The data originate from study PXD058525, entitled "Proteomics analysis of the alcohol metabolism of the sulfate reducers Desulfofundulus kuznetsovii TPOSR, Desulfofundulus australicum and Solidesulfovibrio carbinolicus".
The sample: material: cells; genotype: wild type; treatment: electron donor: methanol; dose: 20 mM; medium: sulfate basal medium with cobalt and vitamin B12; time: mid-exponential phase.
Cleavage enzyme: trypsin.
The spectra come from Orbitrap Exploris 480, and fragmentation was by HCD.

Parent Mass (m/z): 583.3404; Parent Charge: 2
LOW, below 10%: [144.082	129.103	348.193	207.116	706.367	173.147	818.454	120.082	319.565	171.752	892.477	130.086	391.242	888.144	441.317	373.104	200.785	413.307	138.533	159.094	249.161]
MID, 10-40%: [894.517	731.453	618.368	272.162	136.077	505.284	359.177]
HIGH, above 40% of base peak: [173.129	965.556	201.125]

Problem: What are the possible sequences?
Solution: SLAYLLNMLK, near certain, 99%

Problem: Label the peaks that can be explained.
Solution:
y3	391.242
y4	505.284
y5	618.368
y6	731.453
y7	894.517
y8	965.556
b2	201.125
b3	272.162
y1-H2O	129.103
y1-NH3	130.086
a2	173.129
int LAY	348.193
int LNM	359.177
imm(Y)	136.077

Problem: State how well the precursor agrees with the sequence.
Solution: The error is +7.4 ppm relative to the theoretical m/z of 583.3361.